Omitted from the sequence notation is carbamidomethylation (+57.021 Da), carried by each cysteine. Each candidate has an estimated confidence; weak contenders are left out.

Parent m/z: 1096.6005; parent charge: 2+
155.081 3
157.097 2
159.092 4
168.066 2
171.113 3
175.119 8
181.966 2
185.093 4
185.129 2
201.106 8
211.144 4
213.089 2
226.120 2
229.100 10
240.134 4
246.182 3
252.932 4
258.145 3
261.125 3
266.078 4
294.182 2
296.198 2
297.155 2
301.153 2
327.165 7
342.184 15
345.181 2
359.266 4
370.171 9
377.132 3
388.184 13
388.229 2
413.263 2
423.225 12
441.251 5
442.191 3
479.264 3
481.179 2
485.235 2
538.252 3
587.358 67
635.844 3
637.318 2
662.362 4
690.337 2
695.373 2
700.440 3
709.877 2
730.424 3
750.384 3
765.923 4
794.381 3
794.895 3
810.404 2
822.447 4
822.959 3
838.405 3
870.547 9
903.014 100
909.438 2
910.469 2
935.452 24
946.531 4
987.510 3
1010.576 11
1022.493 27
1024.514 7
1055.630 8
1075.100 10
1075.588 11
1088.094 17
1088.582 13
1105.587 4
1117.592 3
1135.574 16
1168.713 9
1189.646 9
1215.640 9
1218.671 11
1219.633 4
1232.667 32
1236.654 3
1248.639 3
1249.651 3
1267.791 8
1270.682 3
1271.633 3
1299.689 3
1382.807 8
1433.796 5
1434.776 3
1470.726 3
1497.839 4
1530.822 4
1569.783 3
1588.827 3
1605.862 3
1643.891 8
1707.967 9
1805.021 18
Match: (carb)-EKSPPIDDVINAGLIPMLVK [high]
Precursor mass error: -2.6 ppm
Protein match: Importin subunit alpha (NEMVEDRAFT_v1g195115, A7T055)
Protein positions: 101-120
Neutral mass: 2191.186 Da
Order not shown by the fragments: P5-I6, N11-A12, P16-M17, V19-K20
Peak annotations: 157.097: internal SP-28, 171.113: internal GL, 185.093: internal SP, 201.106: internal PM-28, 211.144: internal PI, 229.100: internal PM, 246.182: y2, 301.153: b2, 342.184: internal IPM, 359.266: y3, 370.171: b3-18, 388.184: b3, 423.225: internal PPID, 441.251: internal PMLV, 485.235: b4, 538.252: internal PPIDD, 587.358: y5, 637.318: internal PPIDDV, 690.337: b13(2+), 695.373: b6, 700.440: y6, 810.404: b7, 870.547: y8, 903.014: y17(2+), 946.531: y18(2+), 1010.576: y19(2+), 1055.630: y10, 1088.094: precursor-17(2+), 1168.713: y11, 1267.791: y12, 1382.807: y13, 1497.839: y14, 1588.827: b15-17, 1605.862: b15, 1707.967: y16, 1805.021: y17

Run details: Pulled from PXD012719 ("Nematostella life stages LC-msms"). Taxon: Nematostella vectensis. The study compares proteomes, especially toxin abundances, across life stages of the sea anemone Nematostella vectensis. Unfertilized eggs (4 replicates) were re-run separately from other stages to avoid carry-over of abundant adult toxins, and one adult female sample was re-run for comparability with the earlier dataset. Digestion of the proteins employed trypsin. Fragmentation: HCD; instrument: Q Exactive.